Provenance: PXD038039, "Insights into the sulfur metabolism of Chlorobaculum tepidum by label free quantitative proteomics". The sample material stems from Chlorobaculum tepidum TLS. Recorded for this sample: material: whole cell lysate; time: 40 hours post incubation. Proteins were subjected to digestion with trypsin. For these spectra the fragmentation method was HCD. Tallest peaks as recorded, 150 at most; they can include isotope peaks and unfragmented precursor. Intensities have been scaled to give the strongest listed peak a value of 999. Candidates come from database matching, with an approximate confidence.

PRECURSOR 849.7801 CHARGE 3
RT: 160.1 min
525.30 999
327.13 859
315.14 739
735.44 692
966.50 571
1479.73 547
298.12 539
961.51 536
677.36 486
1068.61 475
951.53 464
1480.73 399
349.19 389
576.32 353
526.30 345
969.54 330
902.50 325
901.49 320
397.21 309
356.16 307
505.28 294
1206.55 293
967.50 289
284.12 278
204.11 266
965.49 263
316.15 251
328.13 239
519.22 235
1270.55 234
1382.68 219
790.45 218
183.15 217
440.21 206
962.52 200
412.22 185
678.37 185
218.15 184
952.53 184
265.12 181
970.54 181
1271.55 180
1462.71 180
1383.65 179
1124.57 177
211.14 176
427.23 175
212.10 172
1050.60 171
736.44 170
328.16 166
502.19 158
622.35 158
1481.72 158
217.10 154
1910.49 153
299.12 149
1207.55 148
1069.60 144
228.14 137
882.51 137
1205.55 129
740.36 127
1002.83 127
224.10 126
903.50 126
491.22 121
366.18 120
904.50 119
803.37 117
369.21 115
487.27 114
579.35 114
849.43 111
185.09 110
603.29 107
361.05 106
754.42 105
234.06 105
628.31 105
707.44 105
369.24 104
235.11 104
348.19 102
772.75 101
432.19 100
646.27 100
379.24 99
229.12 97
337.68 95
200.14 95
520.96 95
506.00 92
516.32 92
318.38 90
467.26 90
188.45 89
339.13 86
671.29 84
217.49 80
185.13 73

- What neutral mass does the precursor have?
  Subtract 1.00728 from the m/z and multiply the result by 3: 2546.318 Da.

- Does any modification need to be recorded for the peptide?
  No modifications to list.

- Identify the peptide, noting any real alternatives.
  KPDALPIFSVPSGNYGNLTAGVMAK (0.99)

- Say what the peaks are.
  200.14 = y2-H2O, 218.15 = y2, 228.14 = internal-AGV, 284.12 = internal-PDA, 348.19 = internal-IFS, 349.19 = y3, 356.16 = internal-PSGN, 397.21 = internal-PDAL, 412.22 = b4, 505.28 = y5, 519.22 = internal-PSGNY, 525.30 = b5, 526.30 = b5 iso1, 576.32 = y6, 622.35 = b6, 677.36 = y7, 678.37 = y7 iso1, 707.44 = a7, 735.44 = b7, 736.44 = b7 iso1, 740.36 = y15 2+, 790.45 = y8, 882.51 = b8, 951.53 = b9-H2O, 952.53 = b9-H2O iso1, 961.51 = y10, 962.52 = y10 iso1, 969.54 = b9, 970.54 = b9 iso1, 1050.60 = b10-H2O, 1068.61 = b10, 1069.60 = b10 iso1, 1124.57 = y11, 1382.68 = y14, 1462.71 = y15-NH3, 1479.73 = y15, 1480.73 = y15 iso1, 1481.72 = y15 iso2